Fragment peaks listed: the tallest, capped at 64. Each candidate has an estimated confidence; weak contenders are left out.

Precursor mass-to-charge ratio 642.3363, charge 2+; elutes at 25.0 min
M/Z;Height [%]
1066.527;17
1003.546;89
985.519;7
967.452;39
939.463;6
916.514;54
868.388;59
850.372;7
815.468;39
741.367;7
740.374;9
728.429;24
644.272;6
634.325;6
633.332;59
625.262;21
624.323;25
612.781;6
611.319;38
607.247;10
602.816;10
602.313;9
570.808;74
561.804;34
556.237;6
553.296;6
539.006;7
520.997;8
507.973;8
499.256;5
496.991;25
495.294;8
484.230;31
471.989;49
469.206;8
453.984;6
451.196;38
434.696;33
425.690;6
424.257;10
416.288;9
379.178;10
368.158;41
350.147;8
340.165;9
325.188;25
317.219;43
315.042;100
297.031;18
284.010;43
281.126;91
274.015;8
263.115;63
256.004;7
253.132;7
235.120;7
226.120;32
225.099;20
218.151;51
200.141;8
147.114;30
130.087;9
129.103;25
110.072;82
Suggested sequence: (ac)-THSTSSPQVVAK (confidence 99%)
Calculated mass: 1282.6517 Da | Precursor mass error: +4.9 ppm | Matched intensity: 73% | Bonds covered: 9 of 11 | Protein: V-set and transmembrane domain-containing protein 2A (VSTM2A, Q8TAG5) | Residues: 192-203 | Organism: Homo sapiens | Observed mass: 1282.658 Da | Stretches of unproven order: S6-Q8
What each peak is: 147.114 is y1, 218.151 is y2, 317.219 is y3, 416.288 is y4, 728.429 is y7, 815.468 is y8, 916.514 is y9, 1003.546 is y10, 570.808 is y11^2, 281.126 is b2, 368.158 is b3, 469.206 is b4, 556.237 is b5, 868.388 is b8, 434.696 is b8^2, 967.452 is b9, 484.230 is b9^2, 1066.527 is b10, 129.103 is y1-H2O, 130.087 is y1-NH3, 200.141 is y2-H2O, 561.804 is y11-H2O^2, 263.115 is b2-H2O, 350.147 is b3-H2O, 451.196 is b4-H2O, 625.262 is b6-H2O, 850.372 is b8-H2O, 425.690 is b8-H2O^2, 253.132 is a2, 340.165 is a3, 939.463 is a9, 633.332 is precursor-H2O^2, 225.099 is int HS, 226.120 is int PQ, 325.188 is int PQV, 424.257 is int PQVV, 495.294 is int PQVVA, 110.072 is imm(H)

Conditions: The analysed material came from Homo sapiens. Enzyme used for proteolysis: trypsin. These are HCD spectra.